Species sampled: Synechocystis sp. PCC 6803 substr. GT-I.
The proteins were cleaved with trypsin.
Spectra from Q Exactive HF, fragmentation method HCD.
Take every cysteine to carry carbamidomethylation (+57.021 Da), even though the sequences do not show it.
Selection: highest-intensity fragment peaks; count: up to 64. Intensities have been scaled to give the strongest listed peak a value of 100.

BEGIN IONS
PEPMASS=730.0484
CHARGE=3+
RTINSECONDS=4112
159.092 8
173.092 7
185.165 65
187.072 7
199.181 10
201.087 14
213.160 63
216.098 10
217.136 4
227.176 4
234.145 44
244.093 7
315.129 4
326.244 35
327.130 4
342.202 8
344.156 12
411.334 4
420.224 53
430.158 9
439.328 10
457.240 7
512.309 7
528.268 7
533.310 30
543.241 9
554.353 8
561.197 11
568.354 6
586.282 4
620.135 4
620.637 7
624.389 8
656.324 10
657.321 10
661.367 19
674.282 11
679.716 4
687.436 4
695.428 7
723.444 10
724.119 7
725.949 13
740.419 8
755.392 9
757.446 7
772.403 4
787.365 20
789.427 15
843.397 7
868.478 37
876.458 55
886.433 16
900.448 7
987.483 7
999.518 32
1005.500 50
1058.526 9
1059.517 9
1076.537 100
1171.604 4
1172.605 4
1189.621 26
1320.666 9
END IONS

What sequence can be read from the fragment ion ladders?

Charge 3+ and m/z 730.0484 put the neutral mass of the precursor at 2187.123 Da.

With water plus a proton (19.018) as the starting point, the y ladder from the C-terminus reads:
y2 234.145: +215.127 = maybe K + S; order not shown
y3 420.224: +186.079 = W
y4 533.310: +113.086 = L/I
y5 661.367: +128.057 = Q
y6 789.427: +128.060 = Q
y7 876.458: +87.031 = S
y8 1005.500: +129.042 = E
y9 1076.537: +71.037 = A
y10 1189.621: +113.084 = L/I
y11 1320.666: +131.045 = M
Step from the final y ion to the whole peptide (MH+): 867.46 = a gap of unknown composition

The b series is read from the N-terminus and starts from a proton (1.007):
b2 213.160: +212.153 = maybe L/I + V; order not shown
b3 326.244: +113.084 = L/I
b4 439.328: +113.084 = L/I
b5 554.353: +115.025 = D
b? 740.419: +186.066 = maybe W, or A + D, or E + G; order not shown
b? 868.478: +128.059 = Q
b? 999.518: +131.040 = M

Combined: <gap 212.153>LLD<gap 186.066>QMLAESQQLW<gap 215.127>. These steps give only the mass of each gap. L = Leu or Ile.

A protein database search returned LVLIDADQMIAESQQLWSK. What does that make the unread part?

- LV: calculated 212.152, observed 212.153
- AD: calculated 186.064, observed 186.066
- SK: calculated 215.127, observed 215.127
The whole peptide comes to 2187.125 Da, against 2187.123 measured.

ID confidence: confident
Explained peaks: 234.15 [y2], 420.22 [y3], 533.31 [y4], 661.37 [y5], 789.43 [y6], 876.46 [y7], 1005.50 [y8], 1076.54 [y9], 1189.62 [y10], 1320.67 [y11], 213.16 [b2], 326.24 [b3], 439.33 [b4], 554.35 [b5], 740.42 [b7], 868.48 [b8], 999.52 [b9], 772.40 [y6-NH3], 987.48 [y8-H2O], 1058.53 [y9-H2O], 1059.52 [y9-NH3], 1171.60 [y10-H2O], 1172.61 [y10-NH3], 185.17 [a2], 411.33 [a4], 173.09 [internal-AE-CO], 187.07 [internal-DA], 199.18 [internal-LI-CO], 201.09 [internal-AE], 216.10 [internal-SQ], 227.18 [internal-LI], 244.09 [internal-DQ], 315.13 [internal-ADQ], 342.20 [internal-LID], 344.16 [internal-SQQ], 430.16 [internal-DADQ], 457.24 [internal-SQQL], 159.09 [immonium W]